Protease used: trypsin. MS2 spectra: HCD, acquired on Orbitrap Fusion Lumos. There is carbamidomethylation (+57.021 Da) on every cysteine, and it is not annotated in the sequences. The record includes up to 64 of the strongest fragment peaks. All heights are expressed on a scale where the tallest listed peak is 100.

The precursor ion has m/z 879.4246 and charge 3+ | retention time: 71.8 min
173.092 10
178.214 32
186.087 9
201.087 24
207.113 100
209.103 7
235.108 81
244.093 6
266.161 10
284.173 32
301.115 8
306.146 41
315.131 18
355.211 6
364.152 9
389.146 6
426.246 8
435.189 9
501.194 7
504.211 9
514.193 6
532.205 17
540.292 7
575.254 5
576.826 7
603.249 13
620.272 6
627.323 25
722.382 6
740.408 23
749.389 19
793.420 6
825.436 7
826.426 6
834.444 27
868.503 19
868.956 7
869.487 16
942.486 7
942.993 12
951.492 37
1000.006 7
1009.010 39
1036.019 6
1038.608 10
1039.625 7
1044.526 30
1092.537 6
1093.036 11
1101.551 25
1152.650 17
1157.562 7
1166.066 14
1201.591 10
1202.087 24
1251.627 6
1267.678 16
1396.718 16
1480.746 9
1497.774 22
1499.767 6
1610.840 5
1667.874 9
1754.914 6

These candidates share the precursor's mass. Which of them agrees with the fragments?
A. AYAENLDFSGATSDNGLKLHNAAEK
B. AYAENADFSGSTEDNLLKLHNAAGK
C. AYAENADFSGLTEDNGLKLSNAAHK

C fits best. Looking at matched b and y ions, we get 10 for A, 14 for B and 28 for C.

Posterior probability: 99%
Identified fragments:
173.092 int(AE-CO)
186.087 int(NA)
201.087 int(AE)
207.113 a2
209.103 int(AH)
235.108 b2
244.093 int(EN)
266.161 y2-H2O
284.173 y2
301.115 int(NAD)
306.146 b3
315.131 int(AEN)
355.211 y3
364.152 int(YAE)
426.246 y4
435.189 b4
532.205 b5-NH3
540.292 y5
576.826 y11++
603.249 b6-NH3
620.272 b6
627.323 y6
740.408 y7
749.389 y14++
825.436 y16-H2O++
834.444 y16++
868.503 y8
868.956 y17-H2O++
942.486 y18-H2O++
942.993 y18-H2O++ 13C
951.492 y18++
1000.006 y19-H2O++
1009.010 y19++
1036.019 y20-NH3++
1038.608 y10
1044.526 y20++
1092.537 y21-H2O++
1093.036 y21-NH3++
1101.551 y21++
1152.650 y11
1157.562 y22-NH3++
1166.066 y22++
1201.591 y23++
1202.087 y23++ 13C
1267.678 y12
1396.718 y13
1480.746 y14-NH3
1497.774 y14
1610.840 y15
1667.874 y16
1754.914 y17